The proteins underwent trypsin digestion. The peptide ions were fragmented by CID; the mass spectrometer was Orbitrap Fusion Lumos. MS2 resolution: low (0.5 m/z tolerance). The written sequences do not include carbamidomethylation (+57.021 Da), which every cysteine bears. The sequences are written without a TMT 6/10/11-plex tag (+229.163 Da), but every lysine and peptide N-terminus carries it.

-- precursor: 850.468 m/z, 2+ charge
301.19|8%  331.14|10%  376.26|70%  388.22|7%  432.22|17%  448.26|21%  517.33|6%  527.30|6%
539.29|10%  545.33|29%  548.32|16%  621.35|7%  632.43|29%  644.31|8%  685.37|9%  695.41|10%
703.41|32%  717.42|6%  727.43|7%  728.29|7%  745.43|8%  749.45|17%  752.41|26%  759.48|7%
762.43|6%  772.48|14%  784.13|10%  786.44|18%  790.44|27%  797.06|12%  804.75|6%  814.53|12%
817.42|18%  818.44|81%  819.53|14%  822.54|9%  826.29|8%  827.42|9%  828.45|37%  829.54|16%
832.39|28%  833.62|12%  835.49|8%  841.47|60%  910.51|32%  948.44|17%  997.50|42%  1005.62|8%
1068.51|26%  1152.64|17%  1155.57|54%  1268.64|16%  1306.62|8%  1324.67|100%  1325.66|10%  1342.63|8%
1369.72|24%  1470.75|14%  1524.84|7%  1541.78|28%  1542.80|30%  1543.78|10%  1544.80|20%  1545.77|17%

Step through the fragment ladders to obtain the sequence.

The precursor at m/z 850.468 with charge 2+ has a neutral mass of 1698.921 Da.

y fragments, read from the C-terminus, starting with one water and one proton (19.018):
y1 376.26: +357.24 = K(+229.16)
y3 548.32: +172.06 = possibly A + T, or D + G
y4 695.41: +147.09 = F
y5 752.41: +57.00 = G
y7 910.51: +158.10 = possibly A + S, or G + T
y8 997.50: +86.99 = S
y9 1068.51: +71.01 = A
y10 1155.57: +87.06 = S
y11 1268.64: +113.07 = L/I
y12 1369.72: +101.08 = T
From the final y ion to the full peptide (MH+): 330.21 = T with the terminal +229.16

We read the b series from the N-terminus, starting from a proton (1.007):
b1 331.14: +330.13 = T with the terminal +229.16
b2 432.22: +101.08 = T
b3 545.33: +113.11 = L/I
b4 632.43: +87.10 = S
b5 703.41: +70.98 = A
b6 790.44: +87.03 = S
b8 948.44: +158.00 = possibly A + S, or G + T
b9 1005.62: +57.18 = G
b10 1152.64: +147.02 = F
b12 1324.67: +172.03 = possibly A + T, or D + G
From: last b ion; to: whole peptide (MH+ - H2O); difference: 357.25 = K(+229.16)

These steps get as far as TTLSAS<158.00>GF<172.03>K, leaving the gaps open. Each L may be isoleucine.

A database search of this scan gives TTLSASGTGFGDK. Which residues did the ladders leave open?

Gap 158.00 -> GT (158.069)
Gap 172.03 -> GD (172.048)
The peptide's calculated mass is 1698.919 Da.

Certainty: confident
Peak identities: 1324.67 (b(12)) | 376.26 (y(1)) | 841.47 (precursor-H2O++) | 1155.57 (y(10)) | 997.50 (y(8)) | 910.51 (y(7)) | 703.41 (b(5)) | 632.43 (b(4)) | 545.33 (b(3)) | 790.44 (b(6)) | 752.41 (y(5)) | 1068.51 (y(9)) | 1369.72 (y(12)) | 948.44 (b(8)) | 432.22 (b(2)) | 1152.64 (b(10)) | 548.32 (y(3)) | 1268.64 (y(11)) | 772.48 (b(6)-H2O) | 331.14 (b(1)) | 1325.66 (b(12) 13C) | 695.41 (y(4)) | 685.37 (b(5)-H2O) | 1005.62 (b(9)) | 835.49 (y(6)-H2O) | 1306.62 (b(12)-H2O) | 517.33 (a(3)) | 762.43 (a(6)) | 527.30 (b(3)-H2O)